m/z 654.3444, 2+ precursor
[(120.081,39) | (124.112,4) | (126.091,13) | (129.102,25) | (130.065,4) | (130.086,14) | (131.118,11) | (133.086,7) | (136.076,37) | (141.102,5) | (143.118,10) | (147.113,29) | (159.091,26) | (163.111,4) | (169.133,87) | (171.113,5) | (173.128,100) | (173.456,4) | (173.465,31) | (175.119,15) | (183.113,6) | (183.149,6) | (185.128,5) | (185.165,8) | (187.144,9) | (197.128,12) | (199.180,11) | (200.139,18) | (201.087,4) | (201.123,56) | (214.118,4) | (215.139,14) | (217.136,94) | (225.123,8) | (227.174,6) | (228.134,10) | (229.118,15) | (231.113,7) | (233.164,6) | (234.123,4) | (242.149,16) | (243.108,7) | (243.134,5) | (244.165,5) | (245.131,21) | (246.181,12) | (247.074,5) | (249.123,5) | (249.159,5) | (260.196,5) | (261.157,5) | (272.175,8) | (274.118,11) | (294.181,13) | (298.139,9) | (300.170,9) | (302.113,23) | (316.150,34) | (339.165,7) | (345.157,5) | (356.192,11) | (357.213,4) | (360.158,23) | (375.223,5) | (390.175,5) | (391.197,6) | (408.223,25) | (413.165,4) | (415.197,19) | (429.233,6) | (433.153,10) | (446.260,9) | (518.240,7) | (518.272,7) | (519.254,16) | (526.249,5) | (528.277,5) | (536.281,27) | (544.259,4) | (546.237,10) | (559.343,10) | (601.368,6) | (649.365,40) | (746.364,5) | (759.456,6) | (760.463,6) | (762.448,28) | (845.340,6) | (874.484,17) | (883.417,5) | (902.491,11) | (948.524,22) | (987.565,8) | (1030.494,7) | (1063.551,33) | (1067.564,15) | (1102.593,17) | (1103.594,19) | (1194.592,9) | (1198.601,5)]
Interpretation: IMDWLIQNFK
Match confidence: firm, 99%
Mods: none
Monoisotopic mass: 1306.6744 Da
Share of listed intensity explained: 38%
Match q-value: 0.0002
Order not fixed by the main ion series: none
Peak identities: a2 (217.136) | y5 (649.365) | imm(F) (120.081) | y8 (1063.551) | y1 (147.113) | y6 (762.448) | y4 (536.281) | imm(W) (159.091) | y3 (408.223) | y1-H2O (129.102) | b3 (360.158) | y7 (948.524) | b2 (245.131) | DWL internal (415.197) | y4-NH3 (519.254) | y1-NH3 (130.086) | y2 (294.181) | IQN internal (356.192) | b4 (546.237) | MDW internal (433.153) | y9 (1194.592) | y4-H2O (518.272) | a4 (518.240) | y3-NH3 (391.197) | QNF internal (390.175) | DWLI internal (528.277)

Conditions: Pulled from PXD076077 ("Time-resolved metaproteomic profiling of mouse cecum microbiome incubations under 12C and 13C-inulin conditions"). The protease here was trypsin. Fragmentation was carried out by HCD, with Orbitrap Fusion as the instrument.